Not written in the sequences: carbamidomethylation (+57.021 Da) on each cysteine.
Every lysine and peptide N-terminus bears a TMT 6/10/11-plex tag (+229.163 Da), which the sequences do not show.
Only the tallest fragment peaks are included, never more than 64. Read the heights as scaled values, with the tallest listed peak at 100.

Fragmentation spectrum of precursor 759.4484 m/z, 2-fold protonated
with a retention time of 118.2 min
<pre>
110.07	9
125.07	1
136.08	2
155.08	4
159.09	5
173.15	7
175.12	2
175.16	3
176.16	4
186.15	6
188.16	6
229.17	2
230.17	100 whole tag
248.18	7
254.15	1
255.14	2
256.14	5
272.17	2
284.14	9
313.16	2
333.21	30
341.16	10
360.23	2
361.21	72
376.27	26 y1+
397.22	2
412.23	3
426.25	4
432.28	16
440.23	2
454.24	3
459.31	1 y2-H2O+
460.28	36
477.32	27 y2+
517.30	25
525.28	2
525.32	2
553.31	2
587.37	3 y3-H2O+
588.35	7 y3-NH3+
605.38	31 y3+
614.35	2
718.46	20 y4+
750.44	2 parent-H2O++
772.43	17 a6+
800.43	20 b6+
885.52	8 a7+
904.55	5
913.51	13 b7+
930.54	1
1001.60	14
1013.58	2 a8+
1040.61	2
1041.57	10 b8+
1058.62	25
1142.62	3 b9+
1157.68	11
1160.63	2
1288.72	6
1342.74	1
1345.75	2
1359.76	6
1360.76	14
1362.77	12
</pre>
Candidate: EIEAAGLQTK 90%
Calculated monoisotopic mass: 1516.8867 Da | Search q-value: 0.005 | Source protein: Centromere-associated protein E (Cenpe, E9QKK1) | Protein's organism: Mus musculus | Neutral mass: 1516.882 Da | Order not shown by the fragments: E1-G6

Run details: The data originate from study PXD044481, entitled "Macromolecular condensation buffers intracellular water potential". The biological material was derived from Mus musculus. Lysis in urea, Lys-C/trypsin digestion, TMT10plex labelling, pooled, basic pH reverse-phase fractionation into 18 fractions, nanoLC-MS/MS on Q Exactive Plus, data-dependent acquisition. Conditions of this sample: material: primary lung fibroblasts; tmt channels: control, hypoosmotic, hyperosmotic, low temperature, high temperature (duplicates) mixed in one run. Digest: trypsin. Fragmentation was done with HCD.